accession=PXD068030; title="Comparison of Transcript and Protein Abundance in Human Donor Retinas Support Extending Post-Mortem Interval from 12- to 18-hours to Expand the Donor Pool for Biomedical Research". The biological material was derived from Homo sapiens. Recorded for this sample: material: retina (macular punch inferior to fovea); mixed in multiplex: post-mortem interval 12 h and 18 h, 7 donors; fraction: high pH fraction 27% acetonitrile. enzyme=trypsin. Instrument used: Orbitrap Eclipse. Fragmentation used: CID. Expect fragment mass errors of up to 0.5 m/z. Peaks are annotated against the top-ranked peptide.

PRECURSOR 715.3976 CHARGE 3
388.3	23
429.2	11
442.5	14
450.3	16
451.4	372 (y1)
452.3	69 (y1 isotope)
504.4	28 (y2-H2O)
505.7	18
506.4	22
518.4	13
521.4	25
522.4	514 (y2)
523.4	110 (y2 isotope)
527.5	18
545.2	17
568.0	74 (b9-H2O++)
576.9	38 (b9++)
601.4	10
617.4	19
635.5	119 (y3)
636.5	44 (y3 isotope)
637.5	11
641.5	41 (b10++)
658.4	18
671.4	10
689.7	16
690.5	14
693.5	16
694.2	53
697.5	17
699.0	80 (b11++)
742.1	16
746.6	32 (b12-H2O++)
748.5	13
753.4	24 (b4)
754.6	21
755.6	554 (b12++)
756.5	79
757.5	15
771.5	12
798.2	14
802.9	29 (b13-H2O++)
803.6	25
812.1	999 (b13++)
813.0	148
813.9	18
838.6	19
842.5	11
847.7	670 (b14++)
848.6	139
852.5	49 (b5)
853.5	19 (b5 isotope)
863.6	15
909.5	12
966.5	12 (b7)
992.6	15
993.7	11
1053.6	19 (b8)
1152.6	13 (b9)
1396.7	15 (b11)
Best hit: (+304.21)-TMSEVGGSVEDLIAK(+304.21)
Probability: 99%
Other possibilities: none
Bond coverage: 10 of 14 | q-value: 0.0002 | Species: Homo sapiens | Precursor neutral mass: 2143.171 Da | Residues whose order the peaks leave open: T1-E4